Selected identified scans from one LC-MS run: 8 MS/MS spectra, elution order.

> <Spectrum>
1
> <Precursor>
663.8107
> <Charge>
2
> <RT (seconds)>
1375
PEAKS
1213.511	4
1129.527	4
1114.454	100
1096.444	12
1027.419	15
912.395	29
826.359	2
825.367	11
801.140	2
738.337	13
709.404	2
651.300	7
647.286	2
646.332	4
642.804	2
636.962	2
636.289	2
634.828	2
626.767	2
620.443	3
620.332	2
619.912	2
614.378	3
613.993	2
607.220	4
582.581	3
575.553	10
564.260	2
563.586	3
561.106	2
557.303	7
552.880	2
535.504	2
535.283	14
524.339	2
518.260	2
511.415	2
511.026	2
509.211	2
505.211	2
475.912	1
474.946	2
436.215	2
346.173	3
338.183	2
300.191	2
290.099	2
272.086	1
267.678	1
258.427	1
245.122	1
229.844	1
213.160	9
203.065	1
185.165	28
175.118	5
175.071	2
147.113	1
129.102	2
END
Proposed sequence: LVSDSSSSQSSSR, very high
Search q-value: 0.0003
Marked peaks: y1 175.118, y4 436.215, y6 651.300, y7 738.337, y8 825.367, y9 912.395, y10 1027.419, y11 1114.454, y12 1213.511, b2 213.160, b3 300.191, y2-17 245.122, y10-18^2 505.211, y11-18 1096.444, a2 185.165, internal-SS 175.071, internal-SD 203.065, internal-SDS-18 272.086, internal-SDS 290.099

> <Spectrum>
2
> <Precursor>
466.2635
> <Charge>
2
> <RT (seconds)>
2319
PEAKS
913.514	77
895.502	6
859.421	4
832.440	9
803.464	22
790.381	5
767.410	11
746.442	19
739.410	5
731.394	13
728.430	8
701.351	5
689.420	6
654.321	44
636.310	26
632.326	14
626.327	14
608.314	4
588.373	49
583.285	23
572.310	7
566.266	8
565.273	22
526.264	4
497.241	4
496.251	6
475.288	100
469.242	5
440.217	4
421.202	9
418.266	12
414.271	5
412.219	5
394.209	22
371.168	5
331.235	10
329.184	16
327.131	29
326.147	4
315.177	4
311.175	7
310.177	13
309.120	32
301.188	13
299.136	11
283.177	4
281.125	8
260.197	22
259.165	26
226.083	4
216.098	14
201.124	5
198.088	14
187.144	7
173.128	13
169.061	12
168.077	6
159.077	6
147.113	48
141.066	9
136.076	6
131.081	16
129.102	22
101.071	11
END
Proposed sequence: QGGTLGSAIK, very high
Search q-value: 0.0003
Marked peaks: y1 147.113, y2 260.197, y3 331.235, y4 418.266, y5 475.288, y6 588.373, y7 689.420, y8 746.442, y9 803.464, y1-18 129.102, y8-18 728.430, b2-18 168.077, b2-17 169.061, b3-17 226.083, b4-18 326.147, b4-17 327.131, b5-17 440.217, b6-18 496.251, b6-17 497.241, b7-18 583.285, b8-18 654.321, b9-18 767.410, a1 101.071, internal-GT-28 131.081, internal-GT-18 141.066, internal-GT 159.077, internal-GGT-18 198.088, internal-GGT 216.098, internal-GGTL 329.184

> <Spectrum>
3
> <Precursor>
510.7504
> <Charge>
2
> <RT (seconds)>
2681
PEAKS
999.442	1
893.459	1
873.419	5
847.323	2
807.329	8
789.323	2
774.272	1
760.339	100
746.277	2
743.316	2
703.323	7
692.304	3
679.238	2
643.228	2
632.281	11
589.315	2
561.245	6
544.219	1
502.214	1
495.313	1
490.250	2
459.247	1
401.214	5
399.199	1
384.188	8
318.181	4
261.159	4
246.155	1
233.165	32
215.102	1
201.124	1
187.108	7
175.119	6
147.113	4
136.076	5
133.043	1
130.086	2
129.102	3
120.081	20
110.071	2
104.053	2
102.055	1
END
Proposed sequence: FIGAAC[+57.0215]PER, very high
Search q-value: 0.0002
Marked peaks: y1 175.119, y3 401.214, y4 561.245, y5 632.281, y6 703.323, y7 760.339, y8 873.419, b2 261.159, b3 318.181, y3-17 384.188, y4-17 544.219, y7-17 743.316, a2 233.165, imm E 102.055, imm F 120.081, imm C(cam) 133.043

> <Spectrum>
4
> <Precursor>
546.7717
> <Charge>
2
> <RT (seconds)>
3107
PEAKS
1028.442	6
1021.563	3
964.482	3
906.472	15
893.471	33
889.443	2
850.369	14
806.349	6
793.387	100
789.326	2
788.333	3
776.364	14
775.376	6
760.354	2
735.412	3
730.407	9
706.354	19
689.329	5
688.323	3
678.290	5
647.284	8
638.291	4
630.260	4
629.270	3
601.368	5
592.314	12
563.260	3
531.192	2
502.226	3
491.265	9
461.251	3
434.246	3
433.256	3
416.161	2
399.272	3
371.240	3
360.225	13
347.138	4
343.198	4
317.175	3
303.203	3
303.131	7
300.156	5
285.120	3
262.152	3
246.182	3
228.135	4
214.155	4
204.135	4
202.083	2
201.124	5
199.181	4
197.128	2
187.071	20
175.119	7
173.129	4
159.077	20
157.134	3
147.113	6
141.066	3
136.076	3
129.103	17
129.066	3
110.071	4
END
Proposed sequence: DAISNTMNVK, very high
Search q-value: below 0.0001
Marked peaks: y1 147.113, y2 246.182, y3 360.225, y4 491.265, y5 592.314, y6 706.354, y7 793.387, y8 906.472, b2 187.071, b3 300.156, y1-18 129.103, y3-17 343.198, y6-17 689.329, y7-18 775.376, y7-17 776.364, y8-17 889.443, a2 159.077, internal-IS-28 173.129, internal-IS 201.124, internal-SN 202.083, internal-SNT-18 285.120, internal-SNT 303.131, internal-NTM 347.138
Looks chimeric with: AKYEELLAR (2+, m/z 546.81): y1 175.119, y5 601.368, y6 730.407, y7 893.471, y8 1021.563

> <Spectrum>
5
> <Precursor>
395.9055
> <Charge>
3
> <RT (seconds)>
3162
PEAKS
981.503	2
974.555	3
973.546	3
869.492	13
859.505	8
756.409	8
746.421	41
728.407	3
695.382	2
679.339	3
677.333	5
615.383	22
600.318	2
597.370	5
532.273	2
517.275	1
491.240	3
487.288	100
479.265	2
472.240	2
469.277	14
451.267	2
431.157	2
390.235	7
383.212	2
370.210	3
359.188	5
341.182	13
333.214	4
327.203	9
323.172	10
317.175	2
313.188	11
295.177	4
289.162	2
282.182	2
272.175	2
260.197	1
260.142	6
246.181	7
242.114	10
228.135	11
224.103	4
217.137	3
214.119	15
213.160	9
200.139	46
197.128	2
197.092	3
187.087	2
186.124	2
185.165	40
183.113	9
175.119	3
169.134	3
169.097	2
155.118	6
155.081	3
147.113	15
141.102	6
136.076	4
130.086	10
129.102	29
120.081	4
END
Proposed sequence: LVNIMKPGSVK, very high
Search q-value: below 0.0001
Marked peaks: y1 147.113, y2 246.181, y3 333.214, y4 390.235, y5 487.288, y6 615.383, y7 746.421, y8 859.505, y9 973.546, b2 213.160, b3 327.203, y1-18 129.102, y1-17 130.086, y5-18 469.277, y6-18 597.370, y7-18 728.407, a2 185.165, internal-PG 155.081, internal-VN-28 186.124, internal-NI-28 200.139, internal-VN 214.119, internal-PGS-18 224.103, internal-NI 228.135, internal-PGS 242.114, internal-MK 260.142, internal-PGSV 341.182, internal-KPGS 370.210, y9 isotope 974.555

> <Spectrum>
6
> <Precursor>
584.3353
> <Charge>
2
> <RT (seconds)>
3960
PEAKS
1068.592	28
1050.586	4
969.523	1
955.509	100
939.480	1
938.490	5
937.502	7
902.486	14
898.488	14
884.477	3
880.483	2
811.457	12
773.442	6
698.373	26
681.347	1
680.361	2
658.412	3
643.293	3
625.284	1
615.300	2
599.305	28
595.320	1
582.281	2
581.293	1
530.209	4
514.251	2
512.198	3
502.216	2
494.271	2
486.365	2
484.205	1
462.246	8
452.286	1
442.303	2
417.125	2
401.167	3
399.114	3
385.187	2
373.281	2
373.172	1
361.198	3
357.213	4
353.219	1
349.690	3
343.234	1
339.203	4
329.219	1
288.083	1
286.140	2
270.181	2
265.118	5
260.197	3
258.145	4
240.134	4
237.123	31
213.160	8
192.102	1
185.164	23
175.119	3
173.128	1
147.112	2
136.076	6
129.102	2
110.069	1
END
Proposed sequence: VLGSIVHTWR, very high
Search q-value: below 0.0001
Marked peaks: y1 175.119, y2 361.198, y3 462.246, y4 599.305, y5 698.373, y5^2 349.690, y6 811.457, y7 898.488, y8 955.509, y9 1068.592, b2 213.160, b3 270.181, b4 357.213, y4-18 581.293, y4-17 582.281, y5-18 680.361, y5-17 681.347, y7-18 880.483, y8-18 937.502, y8-17 938.490, y9-18 1050.586, b4-18 339.203, b5-18 452.286, a2 185.164, a4 329.219, internal-LGS-18 240.134, internal-LGS 258.145
Looks chimeric with: TYEDGDLIIK (2+, m/z 583.80): y1 147.112, y2 260.197, b2 265.118, y3 373.281, y4 486.365, y6 658.412, y7 773.442, y8 902.486

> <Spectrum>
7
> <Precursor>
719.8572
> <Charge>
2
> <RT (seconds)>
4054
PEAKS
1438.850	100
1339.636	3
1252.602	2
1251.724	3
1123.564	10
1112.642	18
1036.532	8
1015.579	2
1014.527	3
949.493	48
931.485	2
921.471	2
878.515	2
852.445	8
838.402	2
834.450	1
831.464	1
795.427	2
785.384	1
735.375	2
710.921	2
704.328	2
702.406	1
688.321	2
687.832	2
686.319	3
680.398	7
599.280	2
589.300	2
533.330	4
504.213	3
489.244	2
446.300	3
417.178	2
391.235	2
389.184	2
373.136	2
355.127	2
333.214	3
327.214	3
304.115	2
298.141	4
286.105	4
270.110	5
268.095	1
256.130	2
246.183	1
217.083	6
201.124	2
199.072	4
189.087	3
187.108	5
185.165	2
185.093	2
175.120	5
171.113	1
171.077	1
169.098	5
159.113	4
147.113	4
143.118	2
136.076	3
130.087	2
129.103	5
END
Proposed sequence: VSESSPGDFSLSVK, very high
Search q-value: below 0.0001
Marked peaks: y1 147.113, y2 246.183, y3 333.214, y4 446.300, y5 533.330, y6 680.398, y7 795.427, y8 852.445, y9 949.493, y10 1036.532, y11 1123.564, y12 1252.602, y13 1339.636, b2 187.108, y1-18 129.103, y1-17 130.087, y9-18 931.485, b2-18 169.098, b3-18 298.141, a2 159.113, internal-PGD 270.110, internal-SES-18 286.105, internal-SES 304.115, internal-PGDF 417.178, internal-PGDFS 504.213

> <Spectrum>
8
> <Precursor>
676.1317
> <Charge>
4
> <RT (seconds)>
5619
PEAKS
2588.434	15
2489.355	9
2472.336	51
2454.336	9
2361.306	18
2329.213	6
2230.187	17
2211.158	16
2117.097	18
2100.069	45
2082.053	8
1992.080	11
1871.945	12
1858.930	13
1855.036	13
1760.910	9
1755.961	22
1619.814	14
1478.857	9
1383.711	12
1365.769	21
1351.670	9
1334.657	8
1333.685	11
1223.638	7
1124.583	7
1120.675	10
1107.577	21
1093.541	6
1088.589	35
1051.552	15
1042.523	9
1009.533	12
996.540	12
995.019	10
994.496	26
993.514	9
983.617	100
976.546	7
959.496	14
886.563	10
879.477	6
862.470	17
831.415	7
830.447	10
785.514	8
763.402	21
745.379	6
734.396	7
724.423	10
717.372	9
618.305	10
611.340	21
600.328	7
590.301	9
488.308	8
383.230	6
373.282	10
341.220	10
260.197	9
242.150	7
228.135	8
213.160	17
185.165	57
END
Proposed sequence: IVQLQQHVNYLSASHPTALIDLIK, very high
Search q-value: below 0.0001
Marked peaks: y2 260.197, y3 373.282, y4 488.308, y7 785.514, y8 886.563, y9 983.617, y10 1120.675, y13 1365.769, y14 1478.857, y16 1755.961, y17 1855.036, y18 1992.080, y18^2 996.540, y21 2361.306, y22 2489.355, y22^3 830.447, y23 2588.434, b2 213.160, b3 341.220, b10 1223.638, b21 2329.213, y20-18 2230.187, y22-17 2472.336, a2 185.165, internal-VQ 228.135, internal-QL 242.150, internal-PTAL 383.230, internal-PTALID 611.340

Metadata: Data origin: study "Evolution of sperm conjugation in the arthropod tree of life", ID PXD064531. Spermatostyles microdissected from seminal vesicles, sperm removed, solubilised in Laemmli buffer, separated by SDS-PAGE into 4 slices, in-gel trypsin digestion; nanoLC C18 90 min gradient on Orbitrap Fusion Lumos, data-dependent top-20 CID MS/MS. Recorded for this sample: organism: Cuerna striata; material: spermatostyles (pooled from several males); extract: SDS-PAGE gel slice, in-gel tryptic digest; fraction: gel slice 4. The enzyme used for digestion was trypsin. Measured on Orbitrap Fusion Lumos.